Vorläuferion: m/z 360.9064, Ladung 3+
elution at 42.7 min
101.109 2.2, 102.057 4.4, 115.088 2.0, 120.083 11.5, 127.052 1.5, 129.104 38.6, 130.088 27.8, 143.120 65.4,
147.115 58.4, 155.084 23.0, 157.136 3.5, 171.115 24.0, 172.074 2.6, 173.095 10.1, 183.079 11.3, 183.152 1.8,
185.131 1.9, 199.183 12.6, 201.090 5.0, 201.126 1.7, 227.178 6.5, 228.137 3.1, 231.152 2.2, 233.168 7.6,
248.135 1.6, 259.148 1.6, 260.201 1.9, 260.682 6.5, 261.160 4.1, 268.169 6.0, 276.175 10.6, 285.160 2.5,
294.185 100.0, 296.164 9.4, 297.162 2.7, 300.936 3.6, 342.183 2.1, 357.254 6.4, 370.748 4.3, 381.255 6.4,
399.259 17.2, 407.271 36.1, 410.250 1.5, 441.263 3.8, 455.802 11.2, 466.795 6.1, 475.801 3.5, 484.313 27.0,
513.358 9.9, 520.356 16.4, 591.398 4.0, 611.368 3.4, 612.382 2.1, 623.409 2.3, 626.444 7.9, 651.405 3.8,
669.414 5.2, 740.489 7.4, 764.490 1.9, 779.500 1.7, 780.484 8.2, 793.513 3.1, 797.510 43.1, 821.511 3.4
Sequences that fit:
1) LGLGNIRPLK (prob. 0.99)
Modified residues: none
Elemental formula: C49H89N15O12
Theoretical neutral mass: 1079.6815 Da
Precursor error: +14.6 ppm
Cleavages seen: 9 of 9
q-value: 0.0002
Ions assigned:
143.12  a2
147.12  y1
797.51  y7
129.10  y1-H2O
130.09  y1-NH3
484.31  y9(2+)
171.12  b2
399.26  y7(2+)
455.80  y8(2+)
513.36  y4
780.48  y7-NH3
626.44  y5
740.49  y6
357.25  y3
370.75  y6(2+)
441.26  int. GNIR
475.80  y9-NH3(2+)
821.51  b8
228.14  int. NI
793.51  a8
172.07  int. GN
285.16  int. LGN
101.11  imm(K)
342.18  int. GLGN
260.20  y2

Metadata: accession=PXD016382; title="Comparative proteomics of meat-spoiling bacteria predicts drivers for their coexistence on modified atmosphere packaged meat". Experimental condition: material: bacterial cells; medium: meat simulation medium; time: exponential growth phase. Enzyme used for proteolysis: trypsin. Note that the data were acquired on Q Exactive HF-X with HCD fragmentation.